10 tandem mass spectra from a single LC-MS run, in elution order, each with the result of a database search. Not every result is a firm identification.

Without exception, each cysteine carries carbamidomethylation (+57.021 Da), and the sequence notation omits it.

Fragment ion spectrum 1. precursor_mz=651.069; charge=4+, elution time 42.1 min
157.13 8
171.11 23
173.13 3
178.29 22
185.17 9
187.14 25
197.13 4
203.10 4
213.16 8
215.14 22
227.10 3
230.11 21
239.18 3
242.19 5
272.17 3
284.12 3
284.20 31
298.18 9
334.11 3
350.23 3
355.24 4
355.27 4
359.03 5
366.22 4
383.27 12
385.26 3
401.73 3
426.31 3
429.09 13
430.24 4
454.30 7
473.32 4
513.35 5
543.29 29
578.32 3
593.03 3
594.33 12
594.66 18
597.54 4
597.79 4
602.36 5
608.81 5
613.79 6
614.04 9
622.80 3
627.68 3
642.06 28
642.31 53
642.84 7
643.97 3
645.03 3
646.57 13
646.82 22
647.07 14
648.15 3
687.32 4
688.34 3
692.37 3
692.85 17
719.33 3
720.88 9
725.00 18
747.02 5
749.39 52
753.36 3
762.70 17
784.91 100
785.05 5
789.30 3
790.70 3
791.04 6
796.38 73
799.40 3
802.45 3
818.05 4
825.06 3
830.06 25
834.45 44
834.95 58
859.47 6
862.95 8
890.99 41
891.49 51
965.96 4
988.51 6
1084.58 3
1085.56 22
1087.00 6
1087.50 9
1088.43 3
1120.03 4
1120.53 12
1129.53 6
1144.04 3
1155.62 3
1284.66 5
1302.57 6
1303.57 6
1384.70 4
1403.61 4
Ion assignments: 473.32: y4, 602.36: y5 +E, 802.45: y7 +AE, 401.73: y7 2+, 859.47: y8 +G, 430.24: y8 2+, 988.51: y9 +E, 1085.56: y10 +P, 543.29: y10 2+, 608.81: y11 2+ +M, 1384.70: y13 +PA, 692.85: y13 2+, 643.97: y17 3+, 1087.00: y19 2+ +NE, 725.00: y19 3+, 762.70: y20 3+ +L, 796.38: y21 3+ +T, 597.54: y21 4+, 830.06: y22 3+ +T, 622.80: y22 4+, 215.14: b2 +IT, 197.13: b2-H2O, 298.18: b3-H2O, 187.14: a2, 646.57: prec-H2O 4+, 646.82: prec-NH3 4+, 284.12: PEG internal, 597.79: y21 4+ M+1, 647.07: prec-NH3 4+ M+1, 1087.50: y19 2+ M+1
Proposed peptide: ITTLNENYHMPAMPEGAEEGIRK
Certainty: 0.99
Protein match: Pyruvate dehydrogenase E1 component (aceE, P0AFG9)
Location: 690-712

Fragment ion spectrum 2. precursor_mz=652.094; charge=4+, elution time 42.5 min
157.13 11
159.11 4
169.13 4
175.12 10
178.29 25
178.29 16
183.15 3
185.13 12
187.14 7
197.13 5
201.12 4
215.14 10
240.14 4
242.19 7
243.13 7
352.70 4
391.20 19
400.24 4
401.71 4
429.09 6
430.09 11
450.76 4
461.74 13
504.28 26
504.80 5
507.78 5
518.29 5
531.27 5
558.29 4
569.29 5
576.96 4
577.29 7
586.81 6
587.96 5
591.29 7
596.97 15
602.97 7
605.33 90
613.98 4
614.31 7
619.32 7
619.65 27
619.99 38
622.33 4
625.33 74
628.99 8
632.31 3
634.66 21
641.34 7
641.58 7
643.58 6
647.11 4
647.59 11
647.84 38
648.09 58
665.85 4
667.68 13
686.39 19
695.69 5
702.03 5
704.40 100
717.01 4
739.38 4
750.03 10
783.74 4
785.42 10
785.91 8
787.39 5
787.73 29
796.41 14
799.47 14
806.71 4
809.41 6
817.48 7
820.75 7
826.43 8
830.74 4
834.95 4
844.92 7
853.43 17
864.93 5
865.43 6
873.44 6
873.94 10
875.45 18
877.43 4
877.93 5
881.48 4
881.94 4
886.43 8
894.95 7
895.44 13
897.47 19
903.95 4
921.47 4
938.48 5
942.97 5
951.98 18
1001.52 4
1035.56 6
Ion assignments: 175.12: y1 +R, 391.20: y3 +TD, 504.28: y4 +I, 605.33: y5 +T, 704.40: y6 +V, 352.70: y6 2+, 817.48: y7 +I, 450.76: y8 2+ +T(-h2o), 507.78: y9 2+ +N, 785.91: y14 2+, 783.74: y22 3+, 826.43: y23 3+ +Q, 558.29: b5, 785.42: b8 +GVA, 461.74: b9 2+ +H, 1035.56: b10 +I, 518.29: b10 2+, 586.81: b11 2+ +H, 622.33: b12 2+ +A, 665.85: b13 2+ +S, 739.38: b14 2+ +F, 796.41: b15 2+ +N, 531.27: b15 3+, 853.43: b16 2+ +N, 569.29: b16 3+, 894.95: b17 2+ +T(-h2o), 596.97: b17 3+, 634.66: b18 3+ +I, 667.68: b19 3+ +V, 686.39: y6-H2O, 799.47: y7-H2O, 400.24: y7-H2O 2+, 240.14: b2-NH3, 844.92: b16-NH3 2+, 886.43: b17-NH3 2+, 942.97: b18-NH3 2+, 647.59: prec-H2O 4+, 647.84: prec-NH3 4+, 169.13: T(-h2o)I-CO internal, 187.14: TI-CO internal, 197.13: T(-h2o)I internal, 201.12: VT internal, 215.14: TI internal, 648.09: prec-NH3 4+ M+1, 895.44: b17 2+ M+1
Proposed peptide: KQVSDGVAHIHASFNNT(-h2o)IVTITDR
Certainty: 0.85
Protein match: Small ribosomal subunit protein uS11 (rpsK, P0A7S1)
Location: 14-37

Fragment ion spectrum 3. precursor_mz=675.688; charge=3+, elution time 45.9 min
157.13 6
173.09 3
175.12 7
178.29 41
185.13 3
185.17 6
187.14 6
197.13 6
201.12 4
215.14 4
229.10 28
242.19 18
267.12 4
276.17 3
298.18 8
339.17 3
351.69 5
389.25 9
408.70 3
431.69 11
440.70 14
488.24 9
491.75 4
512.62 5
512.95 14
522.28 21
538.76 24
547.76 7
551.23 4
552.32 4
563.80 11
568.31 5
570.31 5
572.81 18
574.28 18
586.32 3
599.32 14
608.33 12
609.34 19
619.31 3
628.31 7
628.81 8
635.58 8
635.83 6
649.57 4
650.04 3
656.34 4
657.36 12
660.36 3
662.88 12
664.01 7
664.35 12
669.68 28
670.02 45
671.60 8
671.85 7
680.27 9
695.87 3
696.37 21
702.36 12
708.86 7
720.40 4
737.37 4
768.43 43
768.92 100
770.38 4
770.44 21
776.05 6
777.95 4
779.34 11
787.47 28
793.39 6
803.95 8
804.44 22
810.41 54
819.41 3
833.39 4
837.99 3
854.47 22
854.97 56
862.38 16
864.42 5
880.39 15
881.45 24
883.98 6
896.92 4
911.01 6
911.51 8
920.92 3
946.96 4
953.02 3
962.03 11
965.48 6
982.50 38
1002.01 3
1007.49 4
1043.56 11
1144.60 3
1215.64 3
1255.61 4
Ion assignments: 175.12: y1 +R, 276.17: y2 +T, 1043.56: y8, 522.28: y8 2+, 1144.60: y9 +T, 572.81: y9 2+, 1215.64: y10 +A, 608.33: y10 2+, 563.80: y9-H2O 2+, 599.32: y10-H2O 2+
Proposed peptide: ANGVDLHTATYYTLARTR selected as M+2
Certainty: 0.30

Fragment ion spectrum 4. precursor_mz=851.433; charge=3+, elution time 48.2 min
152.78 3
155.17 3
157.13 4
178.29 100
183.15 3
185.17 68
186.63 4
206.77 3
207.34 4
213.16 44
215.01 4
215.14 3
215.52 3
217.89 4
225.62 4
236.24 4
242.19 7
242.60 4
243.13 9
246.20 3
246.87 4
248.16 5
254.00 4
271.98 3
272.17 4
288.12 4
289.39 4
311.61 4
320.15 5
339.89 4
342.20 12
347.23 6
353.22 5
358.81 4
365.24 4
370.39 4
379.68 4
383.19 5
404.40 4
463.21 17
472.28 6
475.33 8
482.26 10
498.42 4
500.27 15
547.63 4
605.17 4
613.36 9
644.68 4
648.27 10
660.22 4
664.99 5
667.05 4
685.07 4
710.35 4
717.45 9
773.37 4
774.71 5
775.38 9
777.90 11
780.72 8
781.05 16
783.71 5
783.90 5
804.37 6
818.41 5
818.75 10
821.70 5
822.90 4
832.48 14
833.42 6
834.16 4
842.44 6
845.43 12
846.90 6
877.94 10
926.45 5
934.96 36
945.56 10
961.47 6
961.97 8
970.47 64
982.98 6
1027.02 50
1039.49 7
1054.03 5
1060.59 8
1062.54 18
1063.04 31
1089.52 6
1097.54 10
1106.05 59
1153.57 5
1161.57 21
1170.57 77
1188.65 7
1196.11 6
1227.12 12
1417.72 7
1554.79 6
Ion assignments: none made
Proposed peptide: no peptide assigned

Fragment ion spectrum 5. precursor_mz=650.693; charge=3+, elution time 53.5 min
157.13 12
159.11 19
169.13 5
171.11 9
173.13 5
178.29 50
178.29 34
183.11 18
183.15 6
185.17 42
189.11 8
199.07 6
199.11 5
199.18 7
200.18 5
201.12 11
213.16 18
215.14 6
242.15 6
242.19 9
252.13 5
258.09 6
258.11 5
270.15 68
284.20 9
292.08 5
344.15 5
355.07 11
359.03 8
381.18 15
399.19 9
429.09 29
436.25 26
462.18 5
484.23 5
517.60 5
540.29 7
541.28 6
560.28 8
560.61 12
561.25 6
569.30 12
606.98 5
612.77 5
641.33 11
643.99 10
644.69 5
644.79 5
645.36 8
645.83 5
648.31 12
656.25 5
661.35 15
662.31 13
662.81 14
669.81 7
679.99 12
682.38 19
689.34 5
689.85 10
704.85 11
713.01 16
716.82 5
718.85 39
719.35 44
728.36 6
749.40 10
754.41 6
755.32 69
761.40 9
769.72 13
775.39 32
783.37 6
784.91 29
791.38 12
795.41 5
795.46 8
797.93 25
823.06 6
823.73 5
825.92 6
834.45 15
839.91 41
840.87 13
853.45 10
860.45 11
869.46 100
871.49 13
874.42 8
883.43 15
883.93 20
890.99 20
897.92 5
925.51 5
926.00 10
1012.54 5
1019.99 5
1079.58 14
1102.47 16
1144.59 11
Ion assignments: 661.35: y7, 871.49: y9 +PL, 436.25: y9 2+, 1144.59: y12 +SGE, 641.33: y13 2+ +H, 754.41: y15 2+ +LI, 797.93: y16 2+ +S, 869.46: y17 2+ +E(me), 926.00: y18 2+ +I, 213.16: b2 +VI, 1079.58: b10, 540.29: b10 2+, 645.36: b12 2+ +PL, 860.45: y17-H2O 2+, 185.17: a2, 644.69: prec-H2O 3+, 258.11: EAG internal, 284.20: LGL internal
Proposed peptide: VIE(me)SLIHSGEPLGLEAGSK
Certainty: 0.40

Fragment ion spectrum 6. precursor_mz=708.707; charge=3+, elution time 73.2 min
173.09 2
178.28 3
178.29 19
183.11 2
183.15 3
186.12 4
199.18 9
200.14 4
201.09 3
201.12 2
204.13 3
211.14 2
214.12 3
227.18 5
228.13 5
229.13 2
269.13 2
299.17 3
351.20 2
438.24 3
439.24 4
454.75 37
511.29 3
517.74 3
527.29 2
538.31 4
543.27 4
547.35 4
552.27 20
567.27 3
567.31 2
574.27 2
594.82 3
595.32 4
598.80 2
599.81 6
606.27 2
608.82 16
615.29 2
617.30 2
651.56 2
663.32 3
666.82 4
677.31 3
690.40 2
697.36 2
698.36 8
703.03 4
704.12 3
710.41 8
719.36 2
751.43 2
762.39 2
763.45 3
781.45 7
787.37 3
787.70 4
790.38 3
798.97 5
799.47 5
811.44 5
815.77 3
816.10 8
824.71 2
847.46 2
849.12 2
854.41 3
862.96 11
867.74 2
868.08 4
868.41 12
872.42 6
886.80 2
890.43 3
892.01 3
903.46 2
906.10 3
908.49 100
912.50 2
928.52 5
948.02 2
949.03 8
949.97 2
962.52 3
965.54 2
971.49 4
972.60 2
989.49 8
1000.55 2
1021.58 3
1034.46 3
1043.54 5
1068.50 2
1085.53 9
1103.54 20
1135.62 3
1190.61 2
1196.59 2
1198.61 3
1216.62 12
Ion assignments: 547.35: y5, 710.41: y6 +Y, 781.45: y7 +A, 928.52: y8 +F, 1043.54: y9 +D, 1190.61: y10 +F, 227.18: b2 +LL, 847.46: b7, 1196.59: b10 +SFD, 598.80: b10 2+, 989.49: b17 2+, 663.32: b11-H2O 2+, 199.18: a2, 703.03: prec-NH3 3+
Proposed peptide: LLKE(me)EGYSFDFAYTSVLK
Certainty: 0.20
Other possibilities: LLKEE(me)GYSFDFAYTSVLK - 0.20

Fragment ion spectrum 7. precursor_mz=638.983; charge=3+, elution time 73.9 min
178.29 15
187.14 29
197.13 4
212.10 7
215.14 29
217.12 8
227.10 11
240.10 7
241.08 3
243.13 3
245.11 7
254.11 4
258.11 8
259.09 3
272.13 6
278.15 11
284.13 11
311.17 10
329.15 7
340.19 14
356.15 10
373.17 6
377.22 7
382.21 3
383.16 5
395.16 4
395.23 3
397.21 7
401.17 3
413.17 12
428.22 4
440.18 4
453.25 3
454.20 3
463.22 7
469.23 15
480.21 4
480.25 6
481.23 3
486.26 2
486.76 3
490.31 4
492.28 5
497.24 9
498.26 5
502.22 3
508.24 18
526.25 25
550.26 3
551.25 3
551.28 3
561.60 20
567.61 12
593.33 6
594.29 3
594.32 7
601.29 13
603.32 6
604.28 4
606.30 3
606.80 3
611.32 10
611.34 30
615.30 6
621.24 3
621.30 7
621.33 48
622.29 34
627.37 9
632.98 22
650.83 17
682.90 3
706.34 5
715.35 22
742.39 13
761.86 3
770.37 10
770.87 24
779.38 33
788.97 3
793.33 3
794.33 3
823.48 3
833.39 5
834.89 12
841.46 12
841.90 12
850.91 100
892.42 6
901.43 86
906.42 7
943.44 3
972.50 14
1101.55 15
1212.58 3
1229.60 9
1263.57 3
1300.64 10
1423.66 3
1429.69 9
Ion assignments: 278.15: y2 +MK, 377.22: y3 +V, 490.31: y4 +L, 627.37: y5 +H, 742.39: y6 +D, 841.46: y7 +V, 972.50: y8 +M, 486.76: y8 2+, 1101.55: y9 +E, 551.28: y9 2+, 1229.60: y10 +Q, 1300.64: y11 +A, 650.83: y11 2+, 1429.69: y12 +E, 715.35: y12 2+, 779.38: y13 2+ +Q, 850.91: y14 2+ +E(me), 567.61: y14 3+, 901.43: y15 2+ +T, 601.29: y15 3+, 215.14: b2 +IT, 486.26: b4 +E(me)Q, 615.30: b5 +E, 943.44: b8 +AQE, 1212.58: y10-NH3, 606.30: y10-H2O 2+, 606.80: y10-NH3 2+, 706.34: y12-H2O 2+, 770.37: y13-H2O 2+, 770.87: y13-NH3 2+, 841.90: y14-H2O 2+, 892.42: y15-H2O 2+, 197.13: b2-H2O, 340.19: b3-H2O, 469.23: b4-NH3, 187.14: a2, 632.98: prec-H2O 3+, 217.12: TE(me)-CO internal, 227.10: TE(me)-H2O internal, 240.10: QE-H2O internal, 245.11: TE(me) internal, 254.11: E(me)Q-H2O internal, 258.11: QE internal, 272.13: E(me)Q internal, 329.15: QEA internal, 373.17: TE(me)Q internal, 383.16: E(me)QE-H2O internal, 401.17: E(me)QE internal, 502.22: TE(me)QE internal
Proposed peptide: ITE(me)QEAQEMVDHLVMK
Certainty: 0.90
Protein match: Formate acetyltransferase 1 (pflB, P09373)
Location: 297-312

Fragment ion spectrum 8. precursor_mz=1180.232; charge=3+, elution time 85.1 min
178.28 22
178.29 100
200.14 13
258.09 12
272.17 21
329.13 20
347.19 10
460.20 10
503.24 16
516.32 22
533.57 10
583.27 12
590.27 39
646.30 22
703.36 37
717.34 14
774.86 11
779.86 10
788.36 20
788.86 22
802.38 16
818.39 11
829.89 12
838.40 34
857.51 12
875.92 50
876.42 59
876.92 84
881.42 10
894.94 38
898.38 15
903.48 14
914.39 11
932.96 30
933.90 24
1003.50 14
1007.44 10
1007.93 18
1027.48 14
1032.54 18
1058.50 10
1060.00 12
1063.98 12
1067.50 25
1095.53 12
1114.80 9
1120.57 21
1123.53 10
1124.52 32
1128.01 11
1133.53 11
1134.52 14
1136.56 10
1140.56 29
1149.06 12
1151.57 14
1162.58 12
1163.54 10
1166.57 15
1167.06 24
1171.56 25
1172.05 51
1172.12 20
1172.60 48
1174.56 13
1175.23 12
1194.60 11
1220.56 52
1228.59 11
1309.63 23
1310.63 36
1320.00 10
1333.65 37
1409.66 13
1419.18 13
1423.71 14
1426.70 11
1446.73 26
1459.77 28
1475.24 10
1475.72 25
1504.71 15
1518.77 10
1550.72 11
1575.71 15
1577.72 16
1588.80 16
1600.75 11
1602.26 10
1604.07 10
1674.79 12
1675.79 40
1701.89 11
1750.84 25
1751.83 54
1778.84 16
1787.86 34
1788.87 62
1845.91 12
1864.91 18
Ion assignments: 272.17: y2 +PR, 503.24: y4 +CA, 590.27: y5 +S, 703.36: y6 +I, 903.48: y8 +TV, 1032.54: y9 +Q(deam), 1310.63: y11 +DY, 1423.71: y12 +I, 1751.83: y15 +PCA, 876.42: y15 2+, 1864.91: y16 +L, 932.96: y16 2+, 1575.71: b14, 788.36: b14 2+, 1674.79: b15 +V, 1787.86: b16 +L, 1058.50: b19 2+ +PCA, 1475.24: b26 2+, 1133.53: y20-NH3 2+, 779.86: b14-NH3 2+, 1163.54: b21-H2O 2+, 1309.63: b23-H2O 2+, 1409.66: b25-H2O 2+, 1174.56: prec-NH3 3+, 329.13: PCA internal, 788.86: b14 2+ M+1, 876.92: y15 2+ M+1, 1788.87: b16 M+1
Proposed peptide: VNLIGEHTDYNDGFVLPCAIDYQ(deam)TVISCAPR
Certainty: 0.70
Other possibilities: VNLIGEHTDYNDGFVLPCAIDYQTVISCAPR selected as M+1 - 0.10

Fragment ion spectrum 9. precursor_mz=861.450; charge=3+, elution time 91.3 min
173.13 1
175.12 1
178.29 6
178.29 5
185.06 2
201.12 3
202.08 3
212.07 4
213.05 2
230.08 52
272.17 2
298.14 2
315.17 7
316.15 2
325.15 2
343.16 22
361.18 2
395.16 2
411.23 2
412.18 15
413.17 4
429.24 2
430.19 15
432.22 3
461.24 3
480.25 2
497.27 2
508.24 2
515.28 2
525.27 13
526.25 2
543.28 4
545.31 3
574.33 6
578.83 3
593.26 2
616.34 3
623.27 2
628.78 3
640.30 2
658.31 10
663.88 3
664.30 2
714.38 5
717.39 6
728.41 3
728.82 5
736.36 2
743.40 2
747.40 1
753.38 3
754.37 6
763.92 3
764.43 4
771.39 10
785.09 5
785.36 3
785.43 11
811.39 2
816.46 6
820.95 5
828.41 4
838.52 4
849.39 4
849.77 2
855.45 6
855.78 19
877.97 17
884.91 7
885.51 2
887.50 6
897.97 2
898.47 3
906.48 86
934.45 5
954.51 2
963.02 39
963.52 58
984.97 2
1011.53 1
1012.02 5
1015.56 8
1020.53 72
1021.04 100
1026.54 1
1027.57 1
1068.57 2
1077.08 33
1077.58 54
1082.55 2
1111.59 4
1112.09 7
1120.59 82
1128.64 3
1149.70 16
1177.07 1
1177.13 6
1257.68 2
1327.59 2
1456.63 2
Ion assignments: 175.12: y1 +R, 272.17: y2 +P, 578.83: y9 2+, 663.88: y11 2+ +AV, 728.41: y12 2+ +E, 763.92: y13 2+ +A, 820.95: y14 2+ +N, 877.97: y15 2+ +N, 906.48: y16 2+ +G, 963.02: y17 2+ +L, 1020.53: y18 2+ +D, 1077.08: y19 2+ +L, 1120.59: y20 2+ +S, 747.40: y20 3+, 1177.13: y21 2+ +I, 785.09: y21 3+, 230.08: b2 +DN, 343.16: b3 +I, 430.19: b4 +S, 543.28: b5 +L, 658.31: b6 +D, 771.39: b7 +L, 828.41: b8 +G, 1026.54: y8-NH3, 897.97: y16-NH3 2+, 954.51: y17-NH3 2+, 1011.53: y18-H2O 2+, 1012.02: y18-NH3 2+, 1068.57: y19-NH3 2+, 1111.59: y20-H2O 2+, 1112.09: y20-NH3 2+, 212.07: b2-H2O, 213.05: b2-NH3, 325.15: b3-H2O, 412.18: b4-H2O, 413.17: b4-NH3, 525.27: b5-H2O, 526.25: b5-NH3, 640.30: b6-H2O, 753.38: b7-H2O, 754.37: b7-NH3, 811.39: b8-NH3, 202.08: a2, 315.17: a3, 515.28: a5, 743.40: a7, 855.45: prec-H2O 3+, 855.78: prec-NH3 3+, 173.13: IS-CO internal, 201.12: IS internal, 298.14: SLD-H2O internal, 316.15: SLD internal, 429.24: ISLD internal, 764.43: y13 2+ M+1, 785.43: y21 3+ M+1, 898.47: y16-NH3 2+ M+1, 963.52: y17 2+ M+1, 1021.04: y18 2+ M+1, 1077.58: y19 2+ M+1
Proposed peptide: DNISLDLGNNAEAVILRE(me)DMLPR
Certainty: 0.45
Other possibilities: DNISLDLGNNAEAVILR(me)EDMLPR - 0.25; DNISLDLGNNAEAVILRED(me)MLPR - 0.20
Protein match: Transcription termination/antitermination protein NusA (nusA, P0AFF8)
Location: 148-170

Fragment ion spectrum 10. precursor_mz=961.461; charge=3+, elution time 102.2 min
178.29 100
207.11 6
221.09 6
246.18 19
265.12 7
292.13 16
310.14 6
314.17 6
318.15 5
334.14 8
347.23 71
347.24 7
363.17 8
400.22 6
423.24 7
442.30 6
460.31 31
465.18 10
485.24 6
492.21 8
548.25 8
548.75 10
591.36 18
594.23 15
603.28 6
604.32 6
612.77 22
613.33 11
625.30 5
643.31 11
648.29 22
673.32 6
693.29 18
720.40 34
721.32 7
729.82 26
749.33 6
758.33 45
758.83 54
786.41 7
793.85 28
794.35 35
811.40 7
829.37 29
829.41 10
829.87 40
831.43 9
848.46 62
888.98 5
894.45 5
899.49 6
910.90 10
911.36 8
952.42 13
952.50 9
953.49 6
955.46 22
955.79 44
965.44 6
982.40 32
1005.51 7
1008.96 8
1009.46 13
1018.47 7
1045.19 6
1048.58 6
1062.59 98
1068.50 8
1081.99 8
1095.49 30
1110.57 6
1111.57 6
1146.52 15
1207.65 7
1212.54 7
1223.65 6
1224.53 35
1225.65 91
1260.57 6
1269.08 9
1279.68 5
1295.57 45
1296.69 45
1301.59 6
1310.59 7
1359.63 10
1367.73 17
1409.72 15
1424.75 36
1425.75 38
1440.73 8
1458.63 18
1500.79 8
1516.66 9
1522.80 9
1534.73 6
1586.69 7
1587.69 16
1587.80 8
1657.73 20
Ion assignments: 246.18: y2 +VK, 347.23: y3 +T, 460.31: y4 +L, 591.36: y5 +M, 720.40: y6 +E, 848.46: y7 +Q, 1062.59: y9 +TL, 1225.65: y10 +Y, 613.33: y10 2+, 1296.69: y11 +A, 1367.73: y12 +A, 1424.75: y13 +G, 1587.80: y14 +Y, 894.45: y16 2+ +EA, 334.14: b3 +FGE, 465.18: b4 +M, 594.23: b5 +E, 693.29: b6 +V, 911.36: b7 +W(diox), 982.40: b8 +A, 1095.49: b9 +L, 1224.53: b10 +E, 1295.57: b11 +A, 1458.63: b12 +Y, 1586.69: b14 +GA, 1657.73: b15 +A, 442.30: y4-H2O, 831.43: y7-NH3, 1207.65: y10-H2O, 604.32: y10-H2O 2+, 955.46: prec-H2O 3+, 955.79: prec-NH3 3+, 221.09: YG internal, 265.12: YT internal, 292.13: AYG internal, 314.17: ALE internal, 318.15: VW(diox) internal, 363.17: AYGA internal, 1425.75: y13 M+1
Proposed peptide: FGEMEVW(diox)ALEAYGAAYTLQEMLTVK
Certainty: 0.90
Protein match: DNA-directed RNA polymerase subunit beta (rpoB, P0A8V4)
Location: 1270-1294

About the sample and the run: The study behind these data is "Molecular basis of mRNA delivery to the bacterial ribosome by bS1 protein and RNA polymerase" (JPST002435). In terms of species, the sample is from Escherichia coli. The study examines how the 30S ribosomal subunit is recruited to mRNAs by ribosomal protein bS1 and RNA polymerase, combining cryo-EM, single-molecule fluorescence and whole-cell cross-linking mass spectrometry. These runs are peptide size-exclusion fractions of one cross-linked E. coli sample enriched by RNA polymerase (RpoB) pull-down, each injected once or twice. Sample conditions: fraction: peptide SEC fraction 8. The proteins were cleaved with trypsin. Setup: Orbitrap Fusion Lumos, HCD.